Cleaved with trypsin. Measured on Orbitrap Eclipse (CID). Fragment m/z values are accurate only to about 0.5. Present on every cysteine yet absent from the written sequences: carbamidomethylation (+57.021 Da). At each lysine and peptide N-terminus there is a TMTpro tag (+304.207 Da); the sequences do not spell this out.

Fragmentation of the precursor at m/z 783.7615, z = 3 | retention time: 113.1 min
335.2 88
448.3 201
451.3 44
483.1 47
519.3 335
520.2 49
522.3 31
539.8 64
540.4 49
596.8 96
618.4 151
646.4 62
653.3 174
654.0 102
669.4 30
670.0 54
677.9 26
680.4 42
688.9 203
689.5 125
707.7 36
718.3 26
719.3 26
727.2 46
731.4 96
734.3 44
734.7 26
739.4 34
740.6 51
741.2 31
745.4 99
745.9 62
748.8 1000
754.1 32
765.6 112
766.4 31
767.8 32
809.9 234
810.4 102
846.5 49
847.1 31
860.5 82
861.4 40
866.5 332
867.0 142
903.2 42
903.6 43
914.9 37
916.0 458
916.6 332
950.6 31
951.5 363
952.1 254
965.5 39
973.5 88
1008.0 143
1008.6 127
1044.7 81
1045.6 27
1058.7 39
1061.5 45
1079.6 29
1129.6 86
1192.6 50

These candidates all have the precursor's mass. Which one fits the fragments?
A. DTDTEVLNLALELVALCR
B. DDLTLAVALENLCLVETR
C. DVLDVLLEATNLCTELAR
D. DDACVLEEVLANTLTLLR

A

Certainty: almost certain, 99%
Peak assignments:
- y2, 335.2
- y3, 448.3
- y4, 519.3
- y5, 618.4
- y6, 731.4
- y7, 860.5
- y8, 973.5
- y9, 1044.7
- b8, 1192.6
- b8^2, 596.8
- b9^2, 653.3
- b10^2, 688.9
- b11^2, 745.4
- b12^2, 809.9
- b14^2, 916.0
- b15^2, 951.5
- b16^2, 1008.0
- b13^2 or b5, 866.5
- y4 13C, 520.2
- y7 13C, 861.4
- y9 13C, 1045.6